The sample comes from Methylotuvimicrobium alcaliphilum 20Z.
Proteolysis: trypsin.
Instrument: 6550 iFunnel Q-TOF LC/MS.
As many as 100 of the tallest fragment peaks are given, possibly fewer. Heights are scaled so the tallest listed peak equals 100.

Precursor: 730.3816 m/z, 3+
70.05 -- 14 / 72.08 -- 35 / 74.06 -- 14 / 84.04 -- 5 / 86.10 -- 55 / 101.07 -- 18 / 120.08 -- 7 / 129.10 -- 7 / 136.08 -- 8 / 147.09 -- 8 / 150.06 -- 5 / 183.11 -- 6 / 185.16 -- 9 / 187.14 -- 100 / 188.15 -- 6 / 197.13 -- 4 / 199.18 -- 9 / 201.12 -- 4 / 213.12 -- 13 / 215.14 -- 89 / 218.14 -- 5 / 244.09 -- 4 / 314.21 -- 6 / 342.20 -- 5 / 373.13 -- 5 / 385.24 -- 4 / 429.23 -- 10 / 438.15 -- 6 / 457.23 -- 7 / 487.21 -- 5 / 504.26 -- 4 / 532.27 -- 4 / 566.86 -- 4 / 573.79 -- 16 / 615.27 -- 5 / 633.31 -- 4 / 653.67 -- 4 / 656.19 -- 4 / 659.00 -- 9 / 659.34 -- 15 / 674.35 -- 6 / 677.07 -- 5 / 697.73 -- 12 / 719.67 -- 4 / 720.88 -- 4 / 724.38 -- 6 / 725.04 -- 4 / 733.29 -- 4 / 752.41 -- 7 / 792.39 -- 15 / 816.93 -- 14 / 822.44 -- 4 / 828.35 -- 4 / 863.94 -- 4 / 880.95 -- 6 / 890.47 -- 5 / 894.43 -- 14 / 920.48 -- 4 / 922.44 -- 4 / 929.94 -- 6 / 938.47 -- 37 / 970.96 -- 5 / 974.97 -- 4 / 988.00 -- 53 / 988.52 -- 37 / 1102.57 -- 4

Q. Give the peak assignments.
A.
mz,ion
74.06,y1++
532.27,y5
792.39,y7
920.48,y8
752.41,y13++
816.93,y14++
880.95,y15++
938.47,y16++
988.00,y17++
659.00,y17+++
215.14,b2
314.21,b3
429.23,b4
129.10,y1-H2O
201.12,y2-NH3
929.94,y16-NH3++
197.13,b2-H2O
187.14,a2
724.38,parent-H2O+++
373.13,int(DQE)
487.21,int(EVEE)
72.08,imm V
86.10,imm L/I
101.07,imm Q
136.08,imm Y
659.34,y17+++ isotope

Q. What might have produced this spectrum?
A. TLVDQEVEEIIKPYAENAK [99%]